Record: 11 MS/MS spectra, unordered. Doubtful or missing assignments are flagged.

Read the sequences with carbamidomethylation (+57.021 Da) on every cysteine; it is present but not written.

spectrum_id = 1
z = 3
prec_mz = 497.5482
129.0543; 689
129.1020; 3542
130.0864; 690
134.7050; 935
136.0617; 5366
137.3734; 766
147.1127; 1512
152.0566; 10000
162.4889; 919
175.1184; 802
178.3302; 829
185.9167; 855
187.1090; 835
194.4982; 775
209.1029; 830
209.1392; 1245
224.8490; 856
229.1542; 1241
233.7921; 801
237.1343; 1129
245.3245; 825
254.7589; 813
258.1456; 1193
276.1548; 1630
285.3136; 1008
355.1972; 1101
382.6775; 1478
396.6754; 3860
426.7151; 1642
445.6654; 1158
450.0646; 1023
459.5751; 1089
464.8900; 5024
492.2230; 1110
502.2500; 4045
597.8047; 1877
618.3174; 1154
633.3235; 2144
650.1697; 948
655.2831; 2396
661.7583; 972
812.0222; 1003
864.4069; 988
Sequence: HVES[Phospho]GYHVPEEK - 0.98
Peak labels: [(464.8900, "p-H3PO4 3+"), (502.2500, "y4"), (396.6754, "b7-H3PO4 2+"), (129.1020, "y1-H2O"), (655.2831, "b6-H3PO4"), (276.1548, "y2"), (147.1127, "y1"), (209.1392, "a2"), (258.1456, "y2-H2O"), (445.6654, "b7 2+"), (237.1343, "b2"), (492.2230, "b5-H3PO4"), (130.0864, "y1-NH3")]

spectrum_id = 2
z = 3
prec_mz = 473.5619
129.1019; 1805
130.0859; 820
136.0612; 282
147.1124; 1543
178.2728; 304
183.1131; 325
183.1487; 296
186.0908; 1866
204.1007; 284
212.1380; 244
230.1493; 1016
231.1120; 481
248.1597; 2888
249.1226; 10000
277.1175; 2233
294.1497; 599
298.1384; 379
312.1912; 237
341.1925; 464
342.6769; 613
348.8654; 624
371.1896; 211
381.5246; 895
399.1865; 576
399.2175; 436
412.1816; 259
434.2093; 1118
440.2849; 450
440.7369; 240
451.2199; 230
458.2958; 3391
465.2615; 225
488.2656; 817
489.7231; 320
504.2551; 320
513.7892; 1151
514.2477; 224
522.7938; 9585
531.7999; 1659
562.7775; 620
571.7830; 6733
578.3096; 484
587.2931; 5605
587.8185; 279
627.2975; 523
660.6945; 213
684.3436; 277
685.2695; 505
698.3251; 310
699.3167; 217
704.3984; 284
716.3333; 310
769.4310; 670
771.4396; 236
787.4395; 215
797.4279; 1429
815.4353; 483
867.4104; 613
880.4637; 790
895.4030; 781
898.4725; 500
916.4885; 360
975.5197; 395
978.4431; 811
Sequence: FEPSRYT[Phospho]PLTK - 0.90 or FEPS[Phospho]RYTPLTK - 0.05
Same sequence; the site is what is uncertain.
Peak labels for the leading candidate: [(249.1226, "a2"), (522.7938, "y9-H3PO4 2+"), (571.7830, "y9 2+"), (458.2958, "y4"), (248.1597, "y2"), (277.1175, "b2"), (129.1019, "y1-H2O"), (147.1124, "y1"), (230.1493, "y2-H2O"), (381.5246, "y9 3+"), (130.0859, "y1-NH3"), (562.7775, "y9-H2O 2+"), (627.2975, "y10-H2O 2+"), (685.2695, "int(PSRYT[Phospho])"), (341.1925, "int(PSR)"), (440.2849, "y4-H2O"), (504.2551, "int(PSRY)"), (704.3984, "y6-H3PO4"), (312.1912, "int(PLT)"), (514.2477, "y8-H2O 2+")]

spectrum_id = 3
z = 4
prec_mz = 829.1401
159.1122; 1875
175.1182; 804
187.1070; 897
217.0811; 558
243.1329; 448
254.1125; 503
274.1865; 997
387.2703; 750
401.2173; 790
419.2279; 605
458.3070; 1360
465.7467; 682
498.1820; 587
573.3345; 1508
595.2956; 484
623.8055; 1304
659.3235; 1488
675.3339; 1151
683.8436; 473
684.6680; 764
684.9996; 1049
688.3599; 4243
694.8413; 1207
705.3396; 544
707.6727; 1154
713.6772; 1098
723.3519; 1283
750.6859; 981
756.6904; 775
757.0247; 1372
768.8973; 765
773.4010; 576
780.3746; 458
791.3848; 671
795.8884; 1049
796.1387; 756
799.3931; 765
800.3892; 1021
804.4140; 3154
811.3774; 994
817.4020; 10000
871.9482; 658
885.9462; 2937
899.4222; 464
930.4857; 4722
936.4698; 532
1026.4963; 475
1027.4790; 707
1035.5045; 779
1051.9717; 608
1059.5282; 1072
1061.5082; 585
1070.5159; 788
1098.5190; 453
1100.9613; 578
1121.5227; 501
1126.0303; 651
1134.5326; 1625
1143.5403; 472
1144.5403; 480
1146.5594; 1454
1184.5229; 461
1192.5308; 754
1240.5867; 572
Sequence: KEDISSLILDHDLGAYTS[Phospho]ESEIEDDAIVR - 0.90 or KEDISSLILDHDLGAYT[Phospho]SESEIEDDAIVR - 0.10
Same sequence; the site is what is uncertain.
Peak labels for the leading candidate: [(817.4020, "y7"), (930.4857, "y8"), (688.3599, "y6"), (804.4140, "b15 2+"), (885.9462, "b16 2+"), (573.3345, "y5"), (1146.5594, "y10"), (458.3070, "y4"), (675.3339, "b12-NH3 2+"), (1059.5282, "y9"), (274.1865, "y2"), (175.1182, "y1"), (1035.5045, "b19-H3PO4 2+"), (768.8973, "b14 2+"), (799.3931, "y7-H2O"), (1192.5308, "b21 2+"), (387.2703, "y3"), (465.7467, "y8 2+"), (773.4010, "b7"), (217.0811, "int(ES)"), (936.4698, "b17 2+"), (683.8436, "b12 2+"), (1143.5403, "b21-H3PO4 2+"), (243.1329, "int(EI)")]

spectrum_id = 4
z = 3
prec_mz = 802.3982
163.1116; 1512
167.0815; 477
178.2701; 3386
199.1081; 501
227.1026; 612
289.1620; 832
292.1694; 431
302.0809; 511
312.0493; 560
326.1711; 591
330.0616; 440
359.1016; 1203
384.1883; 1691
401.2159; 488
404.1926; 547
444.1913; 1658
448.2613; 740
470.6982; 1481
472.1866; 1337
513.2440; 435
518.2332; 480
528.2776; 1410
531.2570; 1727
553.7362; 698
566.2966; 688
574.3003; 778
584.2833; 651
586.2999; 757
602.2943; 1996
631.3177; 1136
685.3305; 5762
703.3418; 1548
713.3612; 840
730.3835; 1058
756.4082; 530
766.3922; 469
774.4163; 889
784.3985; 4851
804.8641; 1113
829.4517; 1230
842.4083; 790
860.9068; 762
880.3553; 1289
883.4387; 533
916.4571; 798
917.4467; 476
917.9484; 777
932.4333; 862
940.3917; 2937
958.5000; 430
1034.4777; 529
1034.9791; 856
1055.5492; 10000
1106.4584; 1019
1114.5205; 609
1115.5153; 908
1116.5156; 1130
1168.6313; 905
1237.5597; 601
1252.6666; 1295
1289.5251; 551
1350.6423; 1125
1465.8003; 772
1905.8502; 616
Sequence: RSLS[Phospho]SSNQPSLLPEVVLNDNR - 0.30 or RSLSSS[Phospho]NQPSLLPEVVLNDNR - 0.25 or RSLSS[Phospho]SNQPSLLPEVVLNDNR - 0.25 or RS[Phospho]LSSSNQPSLLPEVVLNDNR - 0.20
Same sequence; the site is what is uncertain.
Peak labels for the leading candidate: [(1055.5492, "y9"), (940.3917, "b8"), (470.6982, "b8 2+"), (528.2776, "y9 2+"), (1252.6666, "b12-H3PO4"), (829.4517, "y7"), (631.3177, "y5"), (1350.6423, "b12"), (730.3835, "y6"), (1106.4584, "b10-H2O"), (1168.6313, "y10"), (713.3612, "y6-NH3"), (289.1620, "y2"), (842.4083, "b8-H3PO4"), (1465.8003, "y13"), (553.7362, "b10-H2O 2+"), (1237.5597, "b11"), (326.1711, "int(PEV)"), (404.1926, "y3"), (518.2332, "y4"), (958.5000, "y8")]

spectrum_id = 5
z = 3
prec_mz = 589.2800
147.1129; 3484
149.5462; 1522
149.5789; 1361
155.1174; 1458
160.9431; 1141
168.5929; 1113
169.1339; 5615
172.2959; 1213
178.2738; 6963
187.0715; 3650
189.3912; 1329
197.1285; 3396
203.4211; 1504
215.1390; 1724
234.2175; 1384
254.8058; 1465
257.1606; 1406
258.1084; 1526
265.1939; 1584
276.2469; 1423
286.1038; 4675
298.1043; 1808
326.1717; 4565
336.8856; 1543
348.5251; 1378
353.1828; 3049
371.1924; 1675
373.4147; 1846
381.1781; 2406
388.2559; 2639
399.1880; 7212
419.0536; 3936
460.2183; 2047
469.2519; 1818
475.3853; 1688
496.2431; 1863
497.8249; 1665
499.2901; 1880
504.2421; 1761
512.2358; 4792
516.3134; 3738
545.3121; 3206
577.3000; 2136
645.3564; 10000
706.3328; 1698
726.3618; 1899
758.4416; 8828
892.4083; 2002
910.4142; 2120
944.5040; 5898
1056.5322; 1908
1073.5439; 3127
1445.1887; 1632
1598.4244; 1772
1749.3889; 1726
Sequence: ESS[Phospho]IPVEGELEQLQK - 0.60 or ES[Phospho]SIPVEGELEQLQK - 0.40
Same sequence; the site is what is uncertain.
Peak labels for the leading candidate: [(645.3564, "y5"), (758.4416, "y6"), (399.1880, "b4-H3PO4"), (944.5040, "y8"), (512.2358, "int(PVEGE)"), (286.1038, "b3-H3PO4"), (326.1717, "int(PVE)"), (516.3134, "y4"), (147.1129, "y1"), (1073.5439, "y9"), (353.1828, "int(LEQ-H2O)"), (388.2559, "y3"), (910.4142, "b9-H3PO4"), (499.2901, "y4-NH3"), (496.2431, "b5-H3PO4"), (371.1924, "int(LEQ)"), (257.1606, "y2-H2O")]

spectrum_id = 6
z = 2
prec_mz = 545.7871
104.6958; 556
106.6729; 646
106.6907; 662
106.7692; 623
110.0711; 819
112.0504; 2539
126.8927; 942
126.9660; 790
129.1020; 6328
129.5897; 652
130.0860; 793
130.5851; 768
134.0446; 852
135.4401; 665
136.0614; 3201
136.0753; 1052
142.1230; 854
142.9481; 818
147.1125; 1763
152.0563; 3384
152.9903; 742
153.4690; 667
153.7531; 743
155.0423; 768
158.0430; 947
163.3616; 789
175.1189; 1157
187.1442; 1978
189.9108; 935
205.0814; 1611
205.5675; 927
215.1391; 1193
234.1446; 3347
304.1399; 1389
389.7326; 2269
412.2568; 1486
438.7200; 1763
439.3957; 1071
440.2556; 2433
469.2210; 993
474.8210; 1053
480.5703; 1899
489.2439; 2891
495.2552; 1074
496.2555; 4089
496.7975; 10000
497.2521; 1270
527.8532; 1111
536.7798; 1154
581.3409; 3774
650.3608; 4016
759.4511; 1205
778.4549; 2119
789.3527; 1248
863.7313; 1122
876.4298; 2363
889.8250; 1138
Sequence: LTKS[Phospho]PHLSK - 0.99
Peak labels: [(496.7975, "p-H3PO4 2+"), (129.1020, "y1-H2O"), (650.3608, "y6-H3PO4"), (581.3409, "y5"), (234.1446, "y2"), (489.2439, "y8 2+"), (440.2556, "y8-H3PO4 2+"), (876.4298, "y7"), (389.7326, "y7-H3PO4 2+"), (778.4549, "y7-H3PO4"), (187.1442, "a2"), (147.1125, "y1"), (438.7200, "y7 2+"), (412.2568, "b4-H3PO4"), (759.4511, "b7-H3PO4"), (215.1391, "b2"), (536.7798, "p-H2O 2+"), (110.0711, "immonium H"), (130.0860, "y1-NH3")]

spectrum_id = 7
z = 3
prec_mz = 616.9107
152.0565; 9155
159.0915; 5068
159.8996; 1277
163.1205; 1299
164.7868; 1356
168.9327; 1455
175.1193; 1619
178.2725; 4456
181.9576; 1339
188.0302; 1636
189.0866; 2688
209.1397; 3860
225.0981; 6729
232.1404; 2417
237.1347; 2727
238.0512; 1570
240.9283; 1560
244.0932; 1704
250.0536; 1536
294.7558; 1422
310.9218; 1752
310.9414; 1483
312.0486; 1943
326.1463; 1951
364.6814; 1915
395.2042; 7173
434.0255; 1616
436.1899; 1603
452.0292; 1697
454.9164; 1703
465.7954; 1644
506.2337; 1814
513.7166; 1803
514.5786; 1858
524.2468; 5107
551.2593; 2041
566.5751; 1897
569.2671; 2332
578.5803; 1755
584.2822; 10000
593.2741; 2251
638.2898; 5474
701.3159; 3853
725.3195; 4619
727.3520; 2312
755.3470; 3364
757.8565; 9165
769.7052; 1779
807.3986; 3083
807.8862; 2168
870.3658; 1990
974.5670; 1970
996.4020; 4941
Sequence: SHTVSGWDS[Phospho]SSNEYGR - 0.60 or SHTVSGWDSS[Phospho]SNEYGR - 0.40
Same sequence; the site is what is uncertain.
Peak labels for the leading candidate: [(395.2042, "y3"), (225.0981, "b2"), (638.2898, "y5"), (524.2468, "y4"), (159.0915, "immonium W"), (996.4020, "y9-H3PO4"), (725.3195, "y6"), (755.3470, "b7"), (232.1404, "y2"), (569.2671, "b6"), (727.3520, "a7"), (551.2593, "b6-H2O"), (870.3658, "b8"), (326.1463, "b3"), (506.2337, "y4-H2O"), (513.7166, "b10-H3PO4 2+"), (175.1193, "y1")]

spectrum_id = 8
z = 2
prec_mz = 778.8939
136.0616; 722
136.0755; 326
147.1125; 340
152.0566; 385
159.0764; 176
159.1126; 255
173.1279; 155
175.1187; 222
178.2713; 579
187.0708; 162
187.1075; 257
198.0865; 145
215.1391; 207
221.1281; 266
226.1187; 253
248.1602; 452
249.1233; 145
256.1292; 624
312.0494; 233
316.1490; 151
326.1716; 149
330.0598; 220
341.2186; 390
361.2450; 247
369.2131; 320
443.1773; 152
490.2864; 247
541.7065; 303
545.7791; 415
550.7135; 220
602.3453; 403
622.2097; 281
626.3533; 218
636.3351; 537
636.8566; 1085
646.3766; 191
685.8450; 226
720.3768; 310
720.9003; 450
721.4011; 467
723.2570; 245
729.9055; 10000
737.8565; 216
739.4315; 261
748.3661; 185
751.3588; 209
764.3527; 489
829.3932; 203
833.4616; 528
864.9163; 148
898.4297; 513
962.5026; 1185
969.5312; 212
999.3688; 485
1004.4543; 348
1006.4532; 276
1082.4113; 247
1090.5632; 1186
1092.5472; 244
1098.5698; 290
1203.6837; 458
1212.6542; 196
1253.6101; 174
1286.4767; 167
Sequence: SVS[Phospho]LKEITEELTK - 0.99
Peak labels: [(729.9055, "p-H3PO4 2+"), (962.5026, "y8"), (636.8566, "y11-H3PO4 2+"), (256.1292, "b3-H3PO4"), (833.4616, "y7"), (1203.6837, "y10"), (248.1602, "y2"), (602.3453, "y10 2+"), (147.1125, "y1"), (369.2131, "b4-H3PO4"), (720.3768, "y6"), (1098.5698, "b10-H3PO4"), (739.4315, "b7-H3PO4"), (187.1075, "b2"), (159.1126, "a2"), (490.2864, "y4"), (361.2450, "y3"), (685.8450, "y11 2+"), (626.3533, "b6-H3PO4"), (969.5312, "b9-H3PO4"), (215.1391, "int(IT)")]

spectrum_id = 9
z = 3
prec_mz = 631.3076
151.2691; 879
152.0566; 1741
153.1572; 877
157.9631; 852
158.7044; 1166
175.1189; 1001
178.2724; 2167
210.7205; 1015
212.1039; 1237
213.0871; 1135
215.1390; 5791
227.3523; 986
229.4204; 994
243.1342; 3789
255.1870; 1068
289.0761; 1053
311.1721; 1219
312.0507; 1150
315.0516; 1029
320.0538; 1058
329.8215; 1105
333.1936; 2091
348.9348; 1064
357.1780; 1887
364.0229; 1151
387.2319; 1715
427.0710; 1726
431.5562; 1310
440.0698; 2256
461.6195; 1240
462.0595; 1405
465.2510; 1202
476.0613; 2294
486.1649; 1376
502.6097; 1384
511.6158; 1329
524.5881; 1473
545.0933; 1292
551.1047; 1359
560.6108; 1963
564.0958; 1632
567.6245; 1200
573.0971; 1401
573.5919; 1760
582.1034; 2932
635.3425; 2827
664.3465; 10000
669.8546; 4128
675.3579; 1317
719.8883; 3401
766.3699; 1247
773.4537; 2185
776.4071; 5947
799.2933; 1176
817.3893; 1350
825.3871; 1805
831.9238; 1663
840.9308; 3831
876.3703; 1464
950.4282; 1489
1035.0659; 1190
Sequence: unassigned

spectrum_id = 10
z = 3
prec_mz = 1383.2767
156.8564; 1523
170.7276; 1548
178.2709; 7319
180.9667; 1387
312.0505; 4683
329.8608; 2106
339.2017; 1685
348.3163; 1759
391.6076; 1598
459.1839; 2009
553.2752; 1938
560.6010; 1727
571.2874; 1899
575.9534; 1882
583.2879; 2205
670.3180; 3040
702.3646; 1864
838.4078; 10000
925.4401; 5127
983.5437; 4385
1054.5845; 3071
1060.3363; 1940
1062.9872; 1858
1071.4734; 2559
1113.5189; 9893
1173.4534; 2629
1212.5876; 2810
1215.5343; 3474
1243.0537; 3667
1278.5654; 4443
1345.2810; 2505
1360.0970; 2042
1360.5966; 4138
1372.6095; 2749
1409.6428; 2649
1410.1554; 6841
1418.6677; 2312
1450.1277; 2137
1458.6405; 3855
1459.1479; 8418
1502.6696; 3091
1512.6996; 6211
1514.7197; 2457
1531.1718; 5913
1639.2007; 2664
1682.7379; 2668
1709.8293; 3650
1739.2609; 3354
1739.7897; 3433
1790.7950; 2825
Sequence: no peptide assigned

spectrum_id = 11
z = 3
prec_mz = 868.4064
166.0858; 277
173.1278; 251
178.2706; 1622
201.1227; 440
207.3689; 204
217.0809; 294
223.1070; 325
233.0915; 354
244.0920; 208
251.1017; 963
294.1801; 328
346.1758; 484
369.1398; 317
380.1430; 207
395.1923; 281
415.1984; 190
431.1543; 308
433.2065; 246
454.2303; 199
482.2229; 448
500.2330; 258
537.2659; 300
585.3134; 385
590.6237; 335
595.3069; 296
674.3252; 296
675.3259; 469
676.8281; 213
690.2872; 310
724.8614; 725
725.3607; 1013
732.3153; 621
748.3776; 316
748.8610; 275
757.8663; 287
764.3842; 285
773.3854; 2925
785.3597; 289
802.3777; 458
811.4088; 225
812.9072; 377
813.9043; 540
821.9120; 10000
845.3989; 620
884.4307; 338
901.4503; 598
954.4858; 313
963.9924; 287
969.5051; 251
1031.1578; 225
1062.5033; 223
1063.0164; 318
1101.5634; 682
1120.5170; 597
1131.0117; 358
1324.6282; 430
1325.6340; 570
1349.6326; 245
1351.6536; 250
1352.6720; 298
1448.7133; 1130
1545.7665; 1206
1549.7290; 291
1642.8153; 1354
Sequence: YSIS[Phospho]ETSIPPPSYSIVQHNEFK - 0.45 or YSISETS[Phospho]IPPPSYSIVQHNEFK - 0.25 or YSISET[Phospho]SIPPPSYSIVQHNEFK - 0.25
Same sequence; the site is what is uncertain.
Peak labels for the leading candidate: [(821.9120, "y14 2+"), (773.3854, "y13 2+"), (1642.8153, "y14"), (1545.7665, "y13"), (1448.7133, "y12"), (725.3607, "y12 2+ 13C"), (251.1017, "b2"), (724.8614, "y12 2+"), (1101.5634, "y9"), (901.4503, "y7"), (1120.5170, "y19 2+"), (346.1758, "b3-H2O"), (802.3777, "y6"), (201.1227, "int(SI)"), (812.9072, "y14-H2O 2+"), (233.0915, "b2-H2O"), (884.4307, "y7-NH3"), (294.1801, "y2"), (223.1070, "a2"), (537.2659, "y4"), (1352.6720, "y11 13C"), (674.3252, "y5"), (785.3597, "y6-NH3"), (764.3842, "y13-H2O 2+"), (173.1278, "int(SI-CO)"), (1351.6536, "y11"), (433.2065, "b4-H3PO4"), (244.0920, "int(NE)")]

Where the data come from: Species in the dataset: Saccharomyces cerevisiae and Homo sapiens. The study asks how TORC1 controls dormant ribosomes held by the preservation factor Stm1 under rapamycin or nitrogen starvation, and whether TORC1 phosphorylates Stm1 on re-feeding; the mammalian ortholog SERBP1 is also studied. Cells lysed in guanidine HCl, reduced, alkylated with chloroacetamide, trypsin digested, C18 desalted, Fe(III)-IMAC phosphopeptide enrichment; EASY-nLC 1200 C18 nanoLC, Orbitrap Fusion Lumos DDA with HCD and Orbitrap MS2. Instrument = Orbitrap Fusion Lumos.